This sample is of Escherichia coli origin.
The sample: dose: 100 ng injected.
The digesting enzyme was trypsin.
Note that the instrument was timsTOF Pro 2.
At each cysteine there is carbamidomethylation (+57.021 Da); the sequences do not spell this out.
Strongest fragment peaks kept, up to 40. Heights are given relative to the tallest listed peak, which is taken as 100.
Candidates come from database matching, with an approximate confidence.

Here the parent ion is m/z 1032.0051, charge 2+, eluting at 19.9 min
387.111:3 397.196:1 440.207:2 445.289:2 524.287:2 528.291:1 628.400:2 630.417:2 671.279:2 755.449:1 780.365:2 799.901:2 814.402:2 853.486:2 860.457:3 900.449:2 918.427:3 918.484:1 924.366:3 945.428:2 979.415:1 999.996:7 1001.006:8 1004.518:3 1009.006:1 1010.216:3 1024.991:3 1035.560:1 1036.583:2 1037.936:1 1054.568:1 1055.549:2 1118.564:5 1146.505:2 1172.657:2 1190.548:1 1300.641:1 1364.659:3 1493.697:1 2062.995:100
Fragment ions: 445.29 [y4], 1004.52 [y9], 1118.56 [y10], 814.40 [b8], 945.43 [b9], 1146.51 [b11], 853.49 [y8-CH4SO], 900.45 [y8-NH3], 1054.57 [y10-CH4SO], 440.21 [b5-H2O], 1000.00 [precursor-CH4SO^2+], 2063.00 [precursor]
Best match: ATIDGLENMNSPEM(+15.99)VAAKR
Chance of being right: 90%
Modified residues: oxidation on M14; Calculated mass: 2061.9823 Da; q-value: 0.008; Species: Escherichia coli; Observed mass: 2061.996 Da; Order taken from the database: A1-N8, P12-V15, A16-R19